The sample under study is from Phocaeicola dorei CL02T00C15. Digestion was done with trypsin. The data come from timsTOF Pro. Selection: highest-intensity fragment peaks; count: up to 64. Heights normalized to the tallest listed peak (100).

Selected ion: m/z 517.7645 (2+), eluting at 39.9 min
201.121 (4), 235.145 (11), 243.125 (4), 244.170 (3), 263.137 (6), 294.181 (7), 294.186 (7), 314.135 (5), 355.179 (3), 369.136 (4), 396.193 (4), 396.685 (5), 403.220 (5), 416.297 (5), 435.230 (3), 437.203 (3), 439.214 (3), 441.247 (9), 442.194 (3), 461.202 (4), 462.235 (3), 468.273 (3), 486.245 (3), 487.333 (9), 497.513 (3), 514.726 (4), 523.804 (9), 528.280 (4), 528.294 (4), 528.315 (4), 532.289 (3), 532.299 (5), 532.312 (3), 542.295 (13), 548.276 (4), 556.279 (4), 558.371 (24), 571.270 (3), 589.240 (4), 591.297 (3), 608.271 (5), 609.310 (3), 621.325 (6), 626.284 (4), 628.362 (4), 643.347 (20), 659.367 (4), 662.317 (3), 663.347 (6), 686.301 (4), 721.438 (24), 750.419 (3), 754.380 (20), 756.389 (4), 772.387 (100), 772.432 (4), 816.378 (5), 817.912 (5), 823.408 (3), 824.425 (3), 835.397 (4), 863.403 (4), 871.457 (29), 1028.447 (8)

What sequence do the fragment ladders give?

Precursor record: m/z 517.7645 | charge 2+ | neutral mass 1033.514 Da.

Reading from the C-terminal end, the y series starts at water plus a proton (19.018):
y2 294.181: +275.163 = a mass that would fit F + K
y3 441.247: +147.066 = F
y4 542.295: +101.048 = T
y5 643.347: +101.052 = T
y6 772.387: +129.040 = E
y7 871.457: +99.070 = V
Subtracting the last y ion from MH+: 163.06 = Y

The steps fix YVETTF<275.163>, where a mass stands for residues that they leave open.

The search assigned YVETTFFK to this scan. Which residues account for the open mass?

- FK: calculated 275.163, observed 275.163
The peptide's calculated mass is 1033.512 Da.

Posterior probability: 0.99
Matched peaks: y_2 at 294.181, y_3 at 441.247, y_4 at 542.295, y_5 at 643.347, y_6 at 772.387, y_7 at 871.457, b_2 at 263.137, y_6-H2O at 754.380, a_2 at 235.145, int. TFF at 396.193